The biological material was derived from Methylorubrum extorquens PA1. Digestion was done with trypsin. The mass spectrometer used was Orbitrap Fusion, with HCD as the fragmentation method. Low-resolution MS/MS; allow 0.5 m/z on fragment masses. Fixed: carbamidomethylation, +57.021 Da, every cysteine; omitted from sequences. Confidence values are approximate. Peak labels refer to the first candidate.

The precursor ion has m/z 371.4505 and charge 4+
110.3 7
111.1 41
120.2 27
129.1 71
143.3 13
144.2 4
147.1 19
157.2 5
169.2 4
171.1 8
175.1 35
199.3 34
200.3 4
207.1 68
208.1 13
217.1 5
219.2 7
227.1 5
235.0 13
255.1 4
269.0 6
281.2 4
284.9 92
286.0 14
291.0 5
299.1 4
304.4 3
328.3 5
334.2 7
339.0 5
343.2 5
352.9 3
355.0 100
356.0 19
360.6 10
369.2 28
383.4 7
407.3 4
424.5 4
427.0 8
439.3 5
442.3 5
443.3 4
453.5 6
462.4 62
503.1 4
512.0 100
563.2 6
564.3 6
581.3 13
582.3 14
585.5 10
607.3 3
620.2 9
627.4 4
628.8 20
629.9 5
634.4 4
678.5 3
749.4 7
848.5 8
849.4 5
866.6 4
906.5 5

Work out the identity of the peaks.
512.0 [y9 2+]; 284.9 [y7 3+]; 462.4 [y8 2+]; 175.1 [y1]; 199.3 [a2]; 369.2 [y6 2+]; 120.2 [immonium F]; 628.8 [y11 2+]; 581.3 [y5]; 585.5 [y10 2+]; 360.6 [y6-H2O 2+ or y6-NH3 2+]; 620.2 [y11-H2O 2+ or y11-NH3 2+]; 564.3 [y5-NH3]; 227.1 [b2]

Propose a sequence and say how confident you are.
#1 LISFVADRPGHDR - 0.99

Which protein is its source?
dTDP-glucose 4,6-dehydratase (rfbB, A0AAX3WLK1), residues 281 to 293 (other genes whose proteins hold it: 2).

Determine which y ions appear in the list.
y1, y5, y6, y7, y8, y9, y10 and y11.

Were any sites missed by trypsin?
Zero.